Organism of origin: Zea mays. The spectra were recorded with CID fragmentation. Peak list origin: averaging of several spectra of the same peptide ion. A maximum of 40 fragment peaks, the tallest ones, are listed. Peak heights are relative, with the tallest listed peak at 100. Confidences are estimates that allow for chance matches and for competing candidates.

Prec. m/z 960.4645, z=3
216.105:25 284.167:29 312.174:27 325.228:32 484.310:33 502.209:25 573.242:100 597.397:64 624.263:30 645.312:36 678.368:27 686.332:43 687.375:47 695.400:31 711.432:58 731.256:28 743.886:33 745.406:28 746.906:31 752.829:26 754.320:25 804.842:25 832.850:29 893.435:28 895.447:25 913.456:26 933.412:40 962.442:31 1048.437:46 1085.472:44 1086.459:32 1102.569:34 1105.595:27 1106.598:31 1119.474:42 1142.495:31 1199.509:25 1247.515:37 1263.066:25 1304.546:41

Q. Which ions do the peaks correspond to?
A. {"312.174": "y2 +HR", "645.312": "y4 +FW", "933.412": "y6 +C(cam)Q", "1048.437": "y7 +D", "1119.474": "y8 +A", "1247.515": "y10 +GA", "624.263": "y10 2+", "1304.546": "y11 +G", "832.850": "y15 2+", "1263.066": "y22 2+", "484.310": "b4", "597.397": "b5 +I", "711.432": "b6 +N", "1102.569": "b9 +PYM", "687.375": "b12 2+ +LGT", "678.368": "b12-H2O 2+", "743.886": "b13-H2O 2+"}

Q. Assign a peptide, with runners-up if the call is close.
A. KIIEINPYMLGTMAGGAADC(cam)QFWHR, probability 99%

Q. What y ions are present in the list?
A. y2, y4, y6, y7, y8, y10, y11, y15 and y22.

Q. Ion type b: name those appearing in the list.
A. b4, b5, b6, b9 and b12.

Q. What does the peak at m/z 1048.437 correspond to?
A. The ion at m/z 1048.437 is y7, corresponding to the last 7 residues (DCQFWHR), charge 1+.